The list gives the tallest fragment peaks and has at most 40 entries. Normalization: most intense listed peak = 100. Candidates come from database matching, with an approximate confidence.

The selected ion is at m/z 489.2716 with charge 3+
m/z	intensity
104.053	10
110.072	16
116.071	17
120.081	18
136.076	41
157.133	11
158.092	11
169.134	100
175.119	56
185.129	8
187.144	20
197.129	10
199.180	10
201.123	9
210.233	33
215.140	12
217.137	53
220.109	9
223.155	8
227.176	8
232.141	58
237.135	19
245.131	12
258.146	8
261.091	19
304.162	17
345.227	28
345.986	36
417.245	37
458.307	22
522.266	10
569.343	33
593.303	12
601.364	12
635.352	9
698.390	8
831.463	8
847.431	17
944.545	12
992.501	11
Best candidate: DGLVHISE[+14.0157]LALER - 90%
Precursor mass error: -0.5 ppm; Share of listed intensity explained: 25%; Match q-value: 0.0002; Protein match: Polyribonucleotide nucleotidyltransferase (pnp, P50849); Taxon: Bacillus subtilis
Marked peaks: Imm-H at 110.072 | y1-NH3 at 158.092 | y1 at 175.119 | a3 at 258.146 | y2 at 304.162 | y3 at 417.245 | b5 at 522.266 | y5 at 601.364 | b6 at 635.352 | y7 at 831.463 | b8-H2O at 847.431 | y8 at 944.545

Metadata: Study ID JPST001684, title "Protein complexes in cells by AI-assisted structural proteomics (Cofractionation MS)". Sample: Bacillus subtilis subsp. subtilis str. 168. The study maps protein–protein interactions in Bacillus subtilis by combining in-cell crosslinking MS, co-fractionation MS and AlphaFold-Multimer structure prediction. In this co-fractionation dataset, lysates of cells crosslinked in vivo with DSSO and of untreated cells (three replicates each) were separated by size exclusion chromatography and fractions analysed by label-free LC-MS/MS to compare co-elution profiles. Experimental condition: strain: 168. enzyme=trypsin. The spectra were recorded on Q Exactive.